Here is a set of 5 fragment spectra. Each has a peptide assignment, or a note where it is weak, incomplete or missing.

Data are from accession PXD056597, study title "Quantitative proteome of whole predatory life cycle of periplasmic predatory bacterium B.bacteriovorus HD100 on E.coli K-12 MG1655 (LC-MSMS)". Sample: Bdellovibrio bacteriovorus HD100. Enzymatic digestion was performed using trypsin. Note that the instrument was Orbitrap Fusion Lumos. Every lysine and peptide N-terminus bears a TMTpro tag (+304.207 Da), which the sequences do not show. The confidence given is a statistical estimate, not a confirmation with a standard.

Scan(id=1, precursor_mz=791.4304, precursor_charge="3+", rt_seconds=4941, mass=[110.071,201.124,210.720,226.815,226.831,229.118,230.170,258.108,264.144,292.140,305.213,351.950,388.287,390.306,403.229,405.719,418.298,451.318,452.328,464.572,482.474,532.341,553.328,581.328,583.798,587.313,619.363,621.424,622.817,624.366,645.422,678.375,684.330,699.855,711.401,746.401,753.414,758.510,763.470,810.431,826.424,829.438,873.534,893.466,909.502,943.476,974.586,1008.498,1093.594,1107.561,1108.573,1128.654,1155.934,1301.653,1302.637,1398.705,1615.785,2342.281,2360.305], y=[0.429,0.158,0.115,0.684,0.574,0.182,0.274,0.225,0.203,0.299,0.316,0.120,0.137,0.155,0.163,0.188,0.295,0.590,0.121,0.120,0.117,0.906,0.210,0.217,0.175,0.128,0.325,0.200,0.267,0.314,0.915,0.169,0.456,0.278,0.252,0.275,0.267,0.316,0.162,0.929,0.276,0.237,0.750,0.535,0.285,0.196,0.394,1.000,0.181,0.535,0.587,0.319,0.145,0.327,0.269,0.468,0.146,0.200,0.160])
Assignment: INIIDTPGHVDFTIEVER 99%
Fragment assignments: {"110.071": "imm H", "201.124": "internal ID-28", "229.118": "internal ID", "292.140": "internal PGH", "305.213": "intact tag", "390.306": "a1", "403.229": "y3", "418.298": "b1", "532.341": "b2", "622.817": "y10^2+", "624.366": "b9-18^2+", "645.422": "b3", "699.855": "y12^2+", "746.401": "y6", "758.510": "b4", "873.534": "b5", "893.466": "y7", "974.586": "b6", "1008.498": "y8", "1107.561": "y9", "1108.573": "y9 iso1", "1128.654": "b8", "1301.653": "y11", "1398.705": "y12"}

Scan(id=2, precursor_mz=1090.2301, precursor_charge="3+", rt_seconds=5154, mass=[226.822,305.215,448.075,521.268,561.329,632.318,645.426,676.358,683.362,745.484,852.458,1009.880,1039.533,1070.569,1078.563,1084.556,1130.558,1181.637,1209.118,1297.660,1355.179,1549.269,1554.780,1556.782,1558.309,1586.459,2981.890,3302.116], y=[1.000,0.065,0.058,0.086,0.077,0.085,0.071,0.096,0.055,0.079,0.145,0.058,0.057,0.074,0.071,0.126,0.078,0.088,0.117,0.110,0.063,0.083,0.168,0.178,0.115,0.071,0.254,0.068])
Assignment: GAGADMTVANATNKEVYDFLATASSR 60%
Fragment assignments: {"305.215": "intact tag", "521.268": "y5", "561.329": "b4", "676.358": "b5", "852.458": "y8", "1084.556": "p-17^3+", "1130.558": "y10", "1209.118": "b18^2+"}

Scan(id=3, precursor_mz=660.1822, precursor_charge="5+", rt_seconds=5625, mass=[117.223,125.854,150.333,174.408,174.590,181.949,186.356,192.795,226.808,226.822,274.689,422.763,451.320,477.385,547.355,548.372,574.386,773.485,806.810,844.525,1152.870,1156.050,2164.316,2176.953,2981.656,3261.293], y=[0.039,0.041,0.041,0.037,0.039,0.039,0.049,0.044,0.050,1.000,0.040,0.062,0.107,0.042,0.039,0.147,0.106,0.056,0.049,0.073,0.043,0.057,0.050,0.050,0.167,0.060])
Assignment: VGIAQAIVSDPEVLILDEPTVGLDPK 60%
Fragment assignments: {"274.689": "y2^2+", "451.320": "y1", "548.372": "y2", "574.386": "b3", "773.485": "b5", "844.525": "b6"}

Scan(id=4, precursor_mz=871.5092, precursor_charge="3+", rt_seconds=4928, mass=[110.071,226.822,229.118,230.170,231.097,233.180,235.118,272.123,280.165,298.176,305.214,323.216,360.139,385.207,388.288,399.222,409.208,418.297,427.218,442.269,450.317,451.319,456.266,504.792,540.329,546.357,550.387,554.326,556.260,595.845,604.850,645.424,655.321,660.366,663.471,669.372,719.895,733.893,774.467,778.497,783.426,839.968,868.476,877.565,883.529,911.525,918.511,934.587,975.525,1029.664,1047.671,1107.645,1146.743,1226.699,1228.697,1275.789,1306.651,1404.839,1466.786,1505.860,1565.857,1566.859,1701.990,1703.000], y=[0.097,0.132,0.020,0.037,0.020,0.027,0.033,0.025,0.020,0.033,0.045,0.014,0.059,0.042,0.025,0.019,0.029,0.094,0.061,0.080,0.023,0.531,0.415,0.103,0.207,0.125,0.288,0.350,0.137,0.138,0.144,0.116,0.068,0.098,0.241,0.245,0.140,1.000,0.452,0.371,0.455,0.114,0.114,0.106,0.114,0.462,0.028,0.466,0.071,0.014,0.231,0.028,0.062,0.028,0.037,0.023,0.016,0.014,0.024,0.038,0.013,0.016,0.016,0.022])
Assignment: LQVEHPVTEEVLGVDLVK 99%
Fragment assignments: {"110.071": "imm H", "229.118": "internal VE", "231.097": "internal TE", "235.118": "internal HP", "272.123": "internal GVD", "280.165": "internal PVT-18", "298.176": "internal PVT", "305.214": "intact tag", "360.139": "internal TEE", "385.207": "internal LGVD", "399.222": "internal EVLG", "418.297": "b1", "427.218": "internal PVTE", "451.319": "y1", "456.266": "b5^2+", "504.792": "b6^2+", "546.357": "b2", "550.387": "y2", "554.326": "b7^2+", "556.260": "internal PVTEE", "595.845": "b8-18^2+", "604.850": "b8^2+", "645.424": "b3", "660.366": "b9-18^2+", "663.471": "y3", "669.372": "b9^2+", "733.893": "b10^2+", "774.467": "b4", "778.497": "y4", "783.426": "b11^2+", "839.968": "b12^2+", "868.476": "b13^2+", "877.565": "y5", "883.529": "a5", "911.525": "b5", "934.587": "y6", "975.525": "b15^2+", "1029.664": "y7-18", "1047.671": "y7", "1107.645": "b7", "1146.743": "y8", "1275.789": "y9", "1466.786": "b10", "1505.860": "y11", "1565.857": "b11", "1566.859": "b11 iso1", "1701.990": "y13", "1703.000": "y13 iso1"}

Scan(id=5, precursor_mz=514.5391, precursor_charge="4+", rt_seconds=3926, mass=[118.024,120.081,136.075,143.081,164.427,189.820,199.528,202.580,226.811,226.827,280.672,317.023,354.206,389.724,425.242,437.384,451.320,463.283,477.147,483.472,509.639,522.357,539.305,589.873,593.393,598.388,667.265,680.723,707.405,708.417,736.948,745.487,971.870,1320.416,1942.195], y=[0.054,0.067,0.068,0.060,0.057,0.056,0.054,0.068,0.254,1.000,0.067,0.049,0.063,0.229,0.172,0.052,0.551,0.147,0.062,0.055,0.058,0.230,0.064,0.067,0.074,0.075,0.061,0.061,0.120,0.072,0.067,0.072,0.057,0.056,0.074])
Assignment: GTPFAAQVAAEDAAK 90%
Fragment assignments: {"120.081": "imm F", "451.320": "y1", "463.283": "b2", "522.357": "y2", "593.393": "y3", "707.405": "b4", "708.417": "y4"}